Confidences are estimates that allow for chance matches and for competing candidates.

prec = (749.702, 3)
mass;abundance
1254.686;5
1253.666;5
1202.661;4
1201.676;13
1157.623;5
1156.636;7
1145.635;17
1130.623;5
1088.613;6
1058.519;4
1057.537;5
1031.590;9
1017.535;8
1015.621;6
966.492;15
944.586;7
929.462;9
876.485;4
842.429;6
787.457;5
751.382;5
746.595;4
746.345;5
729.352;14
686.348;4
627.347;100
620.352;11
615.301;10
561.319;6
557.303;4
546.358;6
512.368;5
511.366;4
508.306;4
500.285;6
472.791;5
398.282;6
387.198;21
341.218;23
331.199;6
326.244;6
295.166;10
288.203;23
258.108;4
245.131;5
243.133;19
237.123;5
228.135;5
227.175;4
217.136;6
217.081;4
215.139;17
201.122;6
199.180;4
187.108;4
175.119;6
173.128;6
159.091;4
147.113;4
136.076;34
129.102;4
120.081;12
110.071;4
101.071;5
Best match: TDLDGLVQQGYQSLNDIPDR
Confidence: strong
Monoisotopic mass: 2246.0815 Da | Matched intensity: 20% | Bond coverage: 9 of 19 | From protein: Prominin-1 (PROM1, O43490) | Measured neutral mass: 2246.084 Da
Interpreted peaks: imm Q 101.071, imm Y 136.076, y1 175.119, b2 217.081, y3 387.198, y4 500.285, b6 615.301, y6 729.352, b8 842.429, y8 929.462, y9 1057.537

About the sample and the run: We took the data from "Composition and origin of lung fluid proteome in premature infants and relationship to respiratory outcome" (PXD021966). Organism of origin: Homo sapiens. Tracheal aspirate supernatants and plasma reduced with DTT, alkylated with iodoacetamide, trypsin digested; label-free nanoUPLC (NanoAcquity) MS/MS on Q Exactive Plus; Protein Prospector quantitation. The sample: material: tracheal aspirate; clinical group: intubated premature infant with lung injury. Peptides were produced with trypsin as the protease. MS/MS fragmentation: HCD.